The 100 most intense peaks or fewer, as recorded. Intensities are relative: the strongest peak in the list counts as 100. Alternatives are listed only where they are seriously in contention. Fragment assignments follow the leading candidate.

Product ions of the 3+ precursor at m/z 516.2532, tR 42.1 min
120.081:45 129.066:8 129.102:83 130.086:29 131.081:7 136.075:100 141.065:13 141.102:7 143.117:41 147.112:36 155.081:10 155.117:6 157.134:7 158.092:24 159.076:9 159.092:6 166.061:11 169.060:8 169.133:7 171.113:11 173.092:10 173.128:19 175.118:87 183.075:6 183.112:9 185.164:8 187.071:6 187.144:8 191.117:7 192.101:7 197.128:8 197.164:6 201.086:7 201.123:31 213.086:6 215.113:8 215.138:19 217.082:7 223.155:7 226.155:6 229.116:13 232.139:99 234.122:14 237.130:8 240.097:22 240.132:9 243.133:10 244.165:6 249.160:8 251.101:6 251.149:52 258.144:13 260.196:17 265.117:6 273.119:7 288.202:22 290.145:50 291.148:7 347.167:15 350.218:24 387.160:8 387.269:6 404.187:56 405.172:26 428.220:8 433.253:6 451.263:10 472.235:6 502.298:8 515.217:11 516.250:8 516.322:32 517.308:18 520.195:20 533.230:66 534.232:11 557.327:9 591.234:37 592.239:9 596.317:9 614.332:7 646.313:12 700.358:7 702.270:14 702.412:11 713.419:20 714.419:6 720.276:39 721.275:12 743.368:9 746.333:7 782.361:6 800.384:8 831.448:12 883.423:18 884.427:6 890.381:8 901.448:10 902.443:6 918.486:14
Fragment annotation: 136.075: Imm-Y, 158.092: y(1)-NH3, 175.118: y(1), 215.113: y(2)-NH3, 223.155: a(2), 232.139: y(2), 251.149: b(2), 347.167: y(3), 350.218: b(3), 387.160: y(4)-NH3, 404.187: y(4), 433.253: b(4)-H2O, 451.263: b(4), 516.250: prec^3, 533.230: y(5), 534.232: y(5) iso1, 596.317: b(5)-H2O, 614.332: b(5), 646.313: y(6), 743.368: b(6), 800.384: b(7), 883.423: b(8)-H2O, 884.427: b(8)-H2O iso1, 901.448: b(8)
Top candidate: LHVTYEGTIEGN[Deamidated]GR
Chance of being right: 99%
Also possible: none close
Formula: C66H103N19O24 | Calculated mass: 1545.7423 Da | Precursor error: -2.9 ppm | Intensity explained: 38% | From protein: Poly(ADP-ribose) glycohydrolase (Parg, O88622) | Residues: 711-724

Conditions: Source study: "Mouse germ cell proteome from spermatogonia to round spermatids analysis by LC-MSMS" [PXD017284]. Sample: Mus musculus. Experimental condition: material: male germ cells; fraction: fraction 1. Digest: trypsin. The peptide ions were fragmented by HCD; the mass spectrometer was Q Exactive HF.